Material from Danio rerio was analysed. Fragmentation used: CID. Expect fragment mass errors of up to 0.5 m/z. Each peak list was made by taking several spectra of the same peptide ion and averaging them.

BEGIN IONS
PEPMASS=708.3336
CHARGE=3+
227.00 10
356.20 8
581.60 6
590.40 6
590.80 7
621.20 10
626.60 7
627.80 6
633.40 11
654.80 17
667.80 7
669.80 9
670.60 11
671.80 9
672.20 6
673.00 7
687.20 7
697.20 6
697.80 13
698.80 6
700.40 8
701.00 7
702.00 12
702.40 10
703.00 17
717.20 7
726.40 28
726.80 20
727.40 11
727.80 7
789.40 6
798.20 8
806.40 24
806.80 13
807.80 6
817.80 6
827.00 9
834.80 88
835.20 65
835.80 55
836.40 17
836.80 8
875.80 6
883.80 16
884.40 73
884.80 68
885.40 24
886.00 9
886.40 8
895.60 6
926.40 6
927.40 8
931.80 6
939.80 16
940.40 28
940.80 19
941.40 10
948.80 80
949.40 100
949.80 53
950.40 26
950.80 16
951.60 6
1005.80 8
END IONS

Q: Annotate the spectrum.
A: y7 = 789.40, y10++ +NFE = 590.40, y12++ +GA = 654.80, y13++ +S = 697.80, y14++ +G = 726.40, y15++ +C(cam) = 806.40, y16++ +G = 834.80, y17++ +V = 884.40, y18++ +E = 949.40, y19++ +L = 1005.80, b2 +IL = 227.00, b3 +E = 356.20, b6 +VGC(cam) = 672.20, b13++ = 667.80, b15++ +HY = 817.80, b10-H2O = 926.40, precursor-H2O+++ = 702.40

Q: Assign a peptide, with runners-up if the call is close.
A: ILEVGC(cam)GSGANFEHYPTGSK
Confidence: 0.99
Could also be: nothing close

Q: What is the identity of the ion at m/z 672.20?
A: The ion b6 gives the peak at m/z 672.20; it corresponds to the first 6 residues (ILEVGC), charge 1+.

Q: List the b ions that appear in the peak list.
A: b2, b3, b6, b13 and b15.

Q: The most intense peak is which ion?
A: Ion y18++ is the peak at m/z 949.40: the last 18 residues (EVGCGSGANFEHYPTGSK), charge 2+.